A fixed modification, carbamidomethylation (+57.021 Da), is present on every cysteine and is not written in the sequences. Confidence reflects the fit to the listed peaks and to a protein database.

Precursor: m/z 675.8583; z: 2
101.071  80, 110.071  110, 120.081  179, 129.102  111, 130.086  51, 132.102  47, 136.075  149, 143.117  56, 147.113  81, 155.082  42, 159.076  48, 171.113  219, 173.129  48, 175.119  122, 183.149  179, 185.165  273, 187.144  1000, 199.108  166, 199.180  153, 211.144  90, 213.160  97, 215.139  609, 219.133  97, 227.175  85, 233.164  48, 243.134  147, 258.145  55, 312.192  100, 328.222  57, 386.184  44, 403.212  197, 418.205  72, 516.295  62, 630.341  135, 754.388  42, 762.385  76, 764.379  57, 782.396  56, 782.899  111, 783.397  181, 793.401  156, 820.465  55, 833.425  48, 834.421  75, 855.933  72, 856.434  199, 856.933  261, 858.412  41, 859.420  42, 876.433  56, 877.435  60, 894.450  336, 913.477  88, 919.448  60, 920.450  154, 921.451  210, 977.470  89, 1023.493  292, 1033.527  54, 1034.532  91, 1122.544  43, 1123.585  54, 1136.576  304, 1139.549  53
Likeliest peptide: TIIETYNLPMR [99%]
Mods: none; Elemental formula: C60H99N15O18S; Precursor mass error: +0.5 ppm; Backbone bonds with an ion: 8 of 10; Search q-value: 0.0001; Precursor neutral mass: 1349.702 Da; Residues the ladder does not order: T1-I2, P9-M10
Peak identities: 136.075 = imm(Y) | 175.119 = y1 | 183.149 = int(LP-CO) | 187.144 = a2 | 199.180 = int(II-CO) | 211.144 = int(LP) | 215.139 = b2 | 227.175 = int(II) | 243.134 = int(IE) | 328.222 = b3 | 386.184 = y3-NH3 | 403.212 = y3 | 516.295 = y4 | 630.341 = y5 | 793.401 = y6 | 876.433 = y7-H2O | 877.435 = y7-H2O M+1 | 894.450 = y7 | 1023.493 = y8 | 1136.576 = y9

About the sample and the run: The sample: organism: cyanobacterial consortium (Candidatus Phormidium alkaliphilum with heterotrophic bacteria); material: cell pellet; treatment: 13C-bicarbonate (2% 13C); setting: stirred photobioreactor, 16:8 h light:dark. Protease for the digest: trypsin. The fragmentation method was HCD, and the measurements were made on Q Exactive.